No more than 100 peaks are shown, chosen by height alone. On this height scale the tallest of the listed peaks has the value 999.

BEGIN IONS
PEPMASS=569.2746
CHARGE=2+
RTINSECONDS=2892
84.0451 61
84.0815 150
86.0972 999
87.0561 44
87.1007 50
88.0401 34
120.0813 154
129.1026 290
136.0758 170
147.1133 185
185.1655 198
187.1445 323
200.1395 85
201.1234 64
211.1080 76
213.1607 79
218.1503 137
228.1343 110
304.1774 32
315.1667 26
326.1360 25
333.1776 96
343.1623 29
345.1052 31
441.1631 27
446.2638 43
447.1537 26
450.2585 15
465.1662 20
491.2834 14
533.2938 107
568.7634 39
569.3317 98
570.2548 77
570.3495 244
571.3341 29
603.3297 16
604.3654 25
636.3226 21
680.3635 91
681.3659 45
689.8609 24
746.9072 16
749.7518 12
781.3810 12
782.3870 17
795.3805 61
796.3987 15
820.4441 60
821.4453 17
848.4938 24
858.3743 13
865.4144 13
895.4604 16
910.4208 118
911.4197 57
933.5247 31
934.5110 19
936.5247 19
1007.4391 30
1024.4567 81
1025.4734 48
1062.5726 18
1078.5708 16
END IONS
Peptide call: LNDDFSIDAK
Match confidence: 99%
Modified residues: none
Calculated mass: 1136.5350 Da
Cleavages seen: 9 of 9
Protein: Deoxyribodipyrimidine photo-lyase (PF3D7_0513600, Q8I0W8)
Species: Plasmodium falciparum
Measured neutral mass: 1136.535 Da
Peak annotations: 86.0972 imm L/I | 129.1026 y1-H2O+ | 147.1133 y1+ | 120.0813 imm F | 84.0815 imm K-NH3 | 218.1503 y2+ | 910.4208 y8+ | 228.1343 b2+ | 533.2938 y5+ | 333.1776 y3+ | 680.3635 y6+ | 200.1395 a2+ | 1024.4567 y9+ | 211.1080 b2-NH3+ | 201.1234 y2-NH3+ | 911.4197 y8+ M+1 | 87.1007 imm L/I M+1 | 681.3659 y6+ M+1 | 87.0561 imm N | 446.2638 y4+ | 88.0401 imm D | 345.1052 int NDD | 1007.4391 y9-NH3+ | 343.1623 b3+ | 441.1631 b4-NH3+ | 315.1667 a3+ | 326.1360 b3-NH3+ | 465.1662 int DDFS

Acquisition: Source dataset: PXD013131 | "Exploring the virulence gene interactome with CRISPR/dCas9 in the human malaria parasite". organism=Plasmodium falciparum 3D7. Sample conditions: strain: 3D7. Proteins were subjected to digestion with trypsin. The instrument in this experiment was Q Exactive HF-X; ions were fragmented by HCD.